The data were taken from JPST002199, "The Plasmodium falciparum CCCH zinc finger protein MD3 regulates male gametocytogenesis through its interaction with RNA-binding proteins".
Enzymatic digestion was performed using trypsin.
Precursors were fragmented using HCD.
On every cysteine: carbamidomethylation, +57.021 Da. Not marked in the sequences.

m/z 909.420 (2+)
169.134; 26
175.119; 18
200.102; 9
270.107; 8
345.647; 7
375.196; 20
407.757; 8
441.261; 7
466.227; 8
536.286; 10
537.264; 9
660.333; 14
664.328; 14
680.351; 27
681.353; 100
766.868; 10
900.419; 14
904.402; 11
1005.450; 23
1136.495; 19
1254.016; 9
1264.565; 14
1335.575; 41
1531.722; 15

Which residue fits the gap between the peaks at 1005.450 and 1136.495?
Delta = 131.045; match: methionine (M) (residue mass 131.040).

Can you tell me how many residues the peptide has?
Residues: 17.

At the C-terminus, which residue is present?
Arginine, i.e. R.

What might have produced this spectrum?
QGTPVAQMTEDAVDAER (99%)

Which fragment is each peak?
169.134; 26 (?)
175.119; 18 (y1)
200.102; 9 (internal-AQ)
270.107; 8 (b3-NH3)
345.647; 7 (?)
375.196; 20 (y3)
407.757; 8 (?)
441.261; 7 (?)
466.227; 8 (b5-NH3)
536.286; 10 (b6-H2O)
537.264; 9 (b6-NH3)
660.333; 14 (y6)
664.328; 14 (?)
680.351; 27 (?)
681.353; 100 (?)
766.868; 10 (?)
900.419; 14 (p-H2O++)
904.402; 11 (y8)
1005.450; 23 (y9)
1136.495; 19 (y10)
1254.016; 9 (?)
1264.565; 14 (y11)
1335.575; 41 (y12)
1531.722; 15 (y14)